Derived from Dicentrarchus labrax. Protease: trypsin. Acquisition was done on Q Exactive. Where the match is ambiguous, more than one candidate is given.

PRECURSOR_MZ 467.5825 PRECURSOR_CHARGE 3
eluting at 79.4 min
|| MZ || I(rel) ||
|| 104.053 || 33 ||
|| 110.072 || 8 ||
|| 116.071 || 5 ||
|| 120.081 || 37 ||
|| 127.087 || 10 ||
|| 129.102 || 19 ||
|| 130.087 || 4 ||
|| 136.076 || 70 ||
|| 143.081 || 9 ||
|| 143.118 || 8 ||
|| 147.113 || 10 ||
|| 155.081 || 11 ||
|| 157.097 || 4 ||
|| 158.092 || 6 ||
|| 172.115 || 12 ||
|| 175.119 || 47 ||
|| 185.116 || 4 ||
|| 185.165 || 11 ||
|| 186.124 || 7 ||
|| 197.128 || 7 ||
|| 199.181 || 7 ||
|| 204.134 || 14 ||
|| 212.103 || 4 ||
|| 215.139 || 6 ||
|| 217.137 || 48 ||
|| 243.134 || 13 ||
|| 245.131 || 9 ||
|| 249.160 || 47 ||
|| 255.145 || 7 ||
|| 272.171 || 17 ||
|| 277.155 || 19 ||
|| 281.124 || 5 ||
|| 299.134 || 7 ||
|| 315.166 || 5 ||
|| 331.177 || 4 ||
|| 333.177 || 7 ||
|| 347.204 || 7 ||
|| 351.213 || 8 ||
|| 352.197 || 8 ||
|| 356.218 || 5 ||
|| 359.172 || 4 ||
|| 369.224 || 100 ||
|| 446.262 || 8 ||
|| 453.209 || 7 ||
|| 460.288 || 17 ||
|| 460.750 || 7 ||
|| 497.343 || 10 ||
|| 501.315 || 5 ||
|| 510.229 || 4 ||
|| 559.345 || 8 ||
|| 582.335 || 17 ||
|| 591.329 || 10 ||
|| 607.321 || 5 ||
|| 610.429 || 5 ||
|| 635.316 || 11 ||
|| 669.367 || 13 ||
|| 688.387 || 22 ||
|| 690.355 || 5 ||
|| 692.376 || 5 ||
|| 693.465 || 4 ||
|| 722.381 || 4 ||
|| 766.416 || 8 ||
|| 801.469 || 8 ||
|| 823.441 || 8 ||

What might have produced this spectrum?
YLFGPGPSNVPPR, high

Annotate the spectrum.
{"y1 +R": 175.119, "y2 +P": 272.171, "y3 +P": 369.224, "y3++": 185.116, "y5 +NV": 582.335, "y6 +S": 669.367, "y7 +P": 766.416, "y8 +G": 823.441, "y9++ +P": 460.750, "b2 +YL": 277.155, "b6": 635.316, "y1-NH3": 158.092, "y2-NH3": 255.145, "y3-H2O": 351.213, "y3-NH3": 352.197, "a2": 249.160, "a6": 607.321, "int(GP-CO)": 127.087, "int(GP)": 155.081, "int(VP)": 197.128, "int(GPG)": 212.103, "int(PSN-H2O)": 281.124, "int(PSN)": 299.134, "int(FGPG)": 359.172, "int(PGPSN)": 453.209, "immonium F": 120.081, "immonium Y": 136.076}

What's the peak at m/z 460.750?
The ion at m/z 460.750 is y9++, corresponding to the last 9 residues (PGPSNVPPR), charge 2+.